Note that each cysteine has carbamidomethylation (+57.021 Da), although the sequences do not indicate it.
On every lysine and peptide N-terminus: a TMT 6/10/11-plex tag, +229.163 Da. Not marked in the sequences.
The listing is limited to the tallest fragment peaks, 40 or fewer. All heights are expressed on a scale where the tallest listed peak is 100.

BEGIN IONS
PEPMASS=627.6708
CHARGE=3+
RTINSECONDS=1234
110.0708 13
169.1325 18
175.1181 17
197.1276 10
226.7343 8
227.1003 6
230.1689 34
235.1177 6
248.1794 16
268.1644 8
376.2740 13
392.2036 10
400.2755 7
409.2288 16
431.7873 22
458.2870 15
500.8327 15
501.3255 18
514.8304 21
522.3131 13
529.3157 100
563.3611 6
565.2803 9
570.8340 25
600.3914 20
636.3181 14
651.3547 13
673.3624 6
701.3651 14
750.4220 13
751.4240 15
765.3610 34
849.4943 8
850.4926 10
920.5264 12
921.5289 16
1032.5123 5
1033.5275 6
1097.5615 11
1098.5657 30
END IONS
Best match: TM(+15.99)SAEPVAVVELPHR
How sure: near certain
PTMs: oxidation on M2; Precursor error: -6.5 ppm; Explained intensity: 37%; Backbone bonds with an ion: 10 of 14; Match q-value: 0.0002; Measured neutral mass: 1879.991 Da; Order not shown by the fragments: T1-S3, P6-V7, P13-H14
Ions assigned:
  110.0708 H immonium
  175.1181 y1
  230.1689 whole tag
  268.1644 internal PVA
  392.2036 y3-NH3
  409.2288 y3
  522.3131 y4
  565.2803 b3
  636.3181 b4
  651.3547 y5
  701.3651 b5-CH4SO
  750.4220 y6
  765.3610 b5
  849.4943 y7
  920.5264 y8
  1032.5123 b8
  1033.5275 b8 iso1

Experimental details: Sample origin: Arabidopsis thaliana. Experimental condition: material: whole seedlings. The digesting enzyme was trypsin. Peptides were fragmented with HCD and the spectra were recorded on Q Exactive.